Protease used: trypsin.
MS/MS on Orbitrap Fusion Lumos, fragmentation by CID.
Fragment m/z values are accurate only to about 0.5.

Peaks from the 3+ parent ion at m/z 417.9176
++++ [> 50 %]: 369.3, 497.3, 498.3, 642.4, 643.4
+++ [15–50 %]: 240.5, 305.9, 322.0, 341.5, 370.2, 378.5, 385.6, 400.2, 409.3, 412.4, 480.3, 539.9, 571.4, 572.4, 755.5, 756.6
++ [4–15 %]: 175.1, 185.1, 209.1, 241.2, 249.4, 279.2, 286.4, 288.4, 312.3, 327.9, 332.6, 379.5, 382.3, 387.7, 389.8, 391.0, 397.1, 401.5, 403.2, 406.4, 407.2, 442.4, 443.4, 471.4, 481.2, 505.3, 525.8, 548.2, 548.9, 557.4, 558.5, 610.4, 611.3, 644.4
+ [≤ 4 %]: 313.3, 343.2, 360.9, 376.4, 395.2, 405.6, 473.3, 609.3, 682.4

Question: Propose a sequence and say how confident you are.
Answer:
1) (tmt)-LVEALQGHR (0.99)

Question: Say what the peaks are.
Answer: y3 369.3, b4 642.4, y4 497.3, y6++ 341.5, b3 571.4, y3 M+1 370.2, y5++ 305.9, b4++ 322.0, b5 755.5, b5++ 378.5, y4-NH3 480.3, y4++ 249.4, b2 442.4, y2 312.3, y1 175.1, y5 610.4, y3++ 185.1, b1 343.2

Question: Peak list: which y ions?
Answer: y1, y2, y3, y4, y5 and y6.

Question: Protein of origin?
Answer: E3 ubiquitin-protein ligase HERC2 (HERC2, O95714), residues 4136 to 4144.